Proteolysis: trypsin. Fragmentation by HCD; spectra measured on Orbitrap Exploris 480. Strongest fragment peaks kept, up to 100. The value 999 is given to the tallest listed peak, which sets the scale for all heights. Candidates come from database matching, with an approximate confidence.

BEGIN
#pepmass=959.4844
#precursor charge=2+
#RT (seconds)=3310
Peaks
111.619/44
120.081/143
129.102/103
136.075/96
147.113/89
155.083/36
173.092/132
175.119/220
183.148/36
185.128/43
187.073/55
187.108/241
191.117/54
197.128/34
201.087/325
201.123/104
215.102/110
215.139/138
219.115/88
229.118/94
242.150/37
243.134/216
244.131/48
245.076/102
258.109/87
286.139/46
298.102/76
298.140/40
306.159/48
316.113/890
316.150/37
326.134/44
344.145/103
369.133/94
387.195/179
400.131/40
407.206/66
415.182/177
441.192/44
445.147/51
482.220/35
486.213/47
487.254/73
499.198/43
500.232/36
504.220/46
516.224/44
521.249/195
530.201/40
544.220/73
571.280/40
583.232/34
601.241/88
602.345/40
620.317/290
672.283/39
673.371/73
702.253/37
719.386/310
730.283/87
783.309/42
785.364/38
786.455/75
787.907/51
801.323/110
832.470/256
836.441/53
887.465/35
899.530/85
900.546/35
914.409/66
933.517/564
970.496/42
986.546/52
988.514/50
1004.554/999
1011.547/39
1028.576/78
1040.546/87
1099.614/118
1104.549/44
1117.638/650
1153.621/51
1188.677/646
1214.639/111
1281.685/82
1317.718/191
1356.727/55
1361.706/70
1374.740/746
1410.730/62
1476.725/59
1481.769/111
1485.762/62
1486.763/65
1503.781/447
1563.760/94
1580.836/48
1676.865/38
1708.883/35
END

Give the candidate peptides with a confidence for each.
AEDVEGEALATLVVNTMR
Est. probability: 99%
Next best: none in contention

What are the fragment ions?
173.092	a2
175.119	y1
185.128	int. AL
187.108	int. DV-CO
197.128	int. TL-H2O
201.087	b2
201.123	int. VE-CO
215.102	int. DV
215.139	int. TL
229.118	int. VE
245.076	int. ED
258.109	int. GEA
286.139	int. VEG
298.102	b3-H2O
306.159	y2
316.113	b3
326.134	int. EDV-H2O
344.145	int. EDV
407.206	y3
415.182	b4
504.220	y4-NH3
521.249	y4
544.220	b5
583.232	b6-H2O
601.241	b6
620.317	y5
719.386	y6
730.283	b7
783.309	b8-H2O
801.323	b8
832.470	y7
914.409	b9
933.517	y8
986.546	y9-H2O
1004.554	y9
1117.638	y10
1188.677	y11
1317.718	y12
1356.727	y13-H2O
1374.740	y13
1485.762	y14-H2O
1486.763	y14-NH3
1503.781	y14

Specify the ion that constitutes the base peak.
m/z 1004.554 is due to y9, that is, the last 9 residues (ATLVVNTMR), charge 1+.

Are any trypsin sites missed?
No site was missed.

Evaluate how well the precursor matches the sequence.
Theory gives m/z 959.4829; the error is then +1.5 ppm.